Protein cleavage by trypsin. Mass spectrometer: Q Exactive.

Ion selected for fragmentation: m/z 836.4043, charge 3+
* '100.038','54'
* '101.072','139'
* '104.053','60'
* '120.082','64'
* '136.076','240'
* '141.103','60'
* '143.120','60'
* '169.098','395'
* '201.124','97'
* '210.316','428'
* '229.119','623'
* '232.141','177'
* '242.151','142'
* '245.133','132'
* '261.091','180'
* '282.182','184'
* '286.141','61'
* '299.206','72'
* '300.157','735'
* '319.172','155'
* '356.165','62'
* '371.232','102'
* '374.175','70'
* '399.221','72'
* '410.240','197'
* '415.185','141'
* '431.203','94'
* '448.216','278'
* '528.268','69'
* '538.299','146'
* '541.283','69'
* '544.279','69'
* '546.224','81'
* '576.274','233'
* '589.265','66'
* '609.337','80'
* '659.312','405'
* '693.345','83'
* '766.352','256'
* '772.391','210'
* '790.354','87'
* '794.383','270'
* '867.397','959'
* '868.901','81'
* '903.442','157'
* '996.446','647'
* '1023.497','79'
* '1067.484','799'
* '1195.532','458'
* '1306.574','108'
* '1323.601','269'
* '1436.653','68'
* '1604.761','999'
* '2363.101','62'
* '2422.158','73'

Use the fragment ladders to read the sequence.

With a charge of 3+, the precursor at m/z 836.4043 amounts to 2506.191 Da as a neutral molecule.

y ladder from the C-terminus, baseline water + proton = 19.018:
y2 232.141: +213.123 = a gap that fits G + R, or N + V (order open)
y3 319.172: +87.031 = S
y4 448.216: +129.044 = E
y5 576.274: +128.058 = Q
y6 766.352: +190.078 = W(+3.99)
y7 867.397: +101.045 = T
y8 996.446: +129.049 = E
y9 1067.484: +71.038 = A
y10 1195.532: +128.048 = Q
y11 1323.601: +128.069 = Q
y? 1604.761: +281.160 = a stretch that the mass alone does not identify
Difference between MH+ and the last y ion: 902.44 = a stretch that the mass alone does not identify

With a proton (1.007) as the starting point, the b ladder from the N-terminus reads:
b2 229.119: +228.112 = a gap that fits D + L/I, or E + V, or M + P (order open)
b3 300.157: +71.038 = A
b4 399.221: +99.064 = V
b5 528.268: +129.047 = E
b6 659.312: +131.044 = M
b7 772.391: +113.079 = L/I
b8 903.442: +131.051 = M

That gives <gap 228.112>AVEMLM<gap 281.160>QQAETW[+3.9949]QES<gap 213.123>; these steps do not settle the rest. L is written for L/I.

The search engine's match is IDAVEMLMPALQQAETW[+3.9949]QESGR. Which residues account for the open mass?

228.112 Da is ID, whose residues add up to 228.111.
281.160 Da is PAL, whose residues add up to 281.174.
213.123 Da is GR, whose residues add up to 213.123.
The whole peptide comes to 2506.183 Da, against 2506.191 measured.

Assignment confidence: strong, 90%
Interpreted peaks:
| m/z | ion |
|---|---|
| 101.072 | Imm-Q |
| 104.053 | Imm-M |
| 141.103 | internal PA-CO |
| 169.098 | internal PA |
| 201.124 | a2 |
| 229.119 | b2 |
| 232.141 | y2 |
| 242.151 | internal LQ |
| 245.133 | internal ML |
| 261.091 | internal EM |
| 282.182 | internal PAL |
| 286.141 | internal DAV |
| 300.157 | b3 |
| 319.172 | y3 |
| 356.165 | internal EML-H2O |
| 371.232 | a4 |
| 374.175 | internal EML |
| 399.221 | b4 |
| 410.240 | internal PALQ |
| 415.185 | internal DAVE |
| 448.216 | y4 |
| 528.268 | b5 |
| 538.299 | internal PALQQ |
| 576.274 | y5 |
| 589.265 | y10-H2O++ |
| 609.337 | internal PALQQA |
| 659.312 | b6 |
| 766.352 | y6 |
| 772.391 | b7 |
| 794.383 | y14-NH3++ |
| 867.397 | y7 |
| 903.442 | b8 |
| 996.446 | y8 |
| 1067.484 | y9 |
| 1195.532 | y10 |
| 1306.574 | y11-NH3 |
| 1323.601 | y11 |
| 1436.653 | y12 |
| 1604.761 | y14 |